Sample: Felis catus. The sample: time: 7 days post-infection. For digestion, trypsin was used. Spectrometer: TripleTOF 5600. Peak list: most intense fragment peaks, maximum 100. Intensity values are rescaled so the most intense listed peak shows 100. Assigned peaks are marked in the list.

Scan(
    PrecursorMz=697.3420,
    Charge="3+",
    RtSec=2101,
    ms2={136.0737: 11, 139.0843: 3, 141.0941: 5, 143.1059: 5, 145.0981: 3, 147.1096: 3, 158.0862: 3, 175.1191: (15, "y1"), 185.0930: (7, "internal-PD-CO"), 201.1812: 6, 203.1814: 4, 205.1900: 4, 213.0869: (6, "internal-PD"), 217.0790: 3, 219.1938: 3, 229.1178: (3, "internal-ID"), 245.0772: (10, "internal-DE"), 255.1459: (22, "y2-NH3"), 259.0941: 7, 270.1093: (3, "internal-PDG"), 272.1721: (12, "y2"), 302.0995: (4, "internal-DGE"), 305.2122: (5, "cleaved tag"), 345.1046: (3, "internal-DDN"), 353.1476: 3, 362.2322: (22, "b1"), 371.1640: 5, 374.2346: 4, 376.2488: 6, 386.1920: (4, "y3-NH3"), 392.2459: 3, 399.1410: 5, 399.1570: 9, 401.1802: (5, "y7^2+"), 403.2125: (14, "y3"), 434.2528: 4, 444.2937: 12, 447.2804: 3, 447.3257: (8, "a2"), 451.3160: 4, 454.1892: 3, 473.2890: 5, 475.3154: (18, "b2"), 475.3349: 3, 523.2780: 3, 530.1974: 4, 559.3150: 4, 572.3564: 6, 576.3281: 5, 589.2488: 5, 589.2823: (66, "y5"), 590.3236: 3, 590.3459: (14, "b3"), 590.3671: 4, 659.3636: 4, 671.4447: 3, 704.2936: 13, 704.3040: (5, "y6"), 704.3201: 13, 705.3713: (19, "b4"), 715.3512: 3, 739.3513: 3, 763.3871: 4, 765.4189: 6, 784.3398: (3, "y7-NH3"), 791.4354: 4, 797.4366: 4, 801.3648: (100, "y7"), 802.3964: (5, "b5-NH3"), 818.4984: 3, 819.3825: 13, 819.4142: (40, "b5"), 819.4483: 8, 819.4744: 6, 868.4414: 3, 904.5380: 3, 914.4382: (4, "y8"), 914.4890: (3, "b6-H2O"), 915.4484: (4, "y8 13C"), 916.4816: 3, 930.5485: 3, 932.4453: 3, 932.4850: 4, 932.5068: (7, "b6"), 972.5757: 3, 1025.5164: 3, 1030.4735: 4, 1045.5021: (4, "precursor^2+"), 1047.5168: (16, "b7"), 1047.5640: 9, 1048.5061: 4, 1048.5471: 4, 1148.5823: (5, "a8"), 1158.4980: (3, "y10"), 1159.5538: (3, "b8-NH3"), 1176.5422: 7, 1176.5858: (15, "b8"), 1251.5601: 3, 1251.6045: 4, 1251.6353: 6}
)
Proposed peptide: (itraq8)-GIDDNLDEIPDGEMPR, near certain
Modified residues: an iTRAQ 8-plex tag on the N-terminus
Formula: C80[13C]7H140N23[15N]O33S
Monoisotopic mass: 2088.9941 Da
Mass error: +4.8 ppm
Intensity explained: 60%
Organism: Felis catus
Precursor neutral mass: 2089.004 Da
Order taken from the database: G12-E13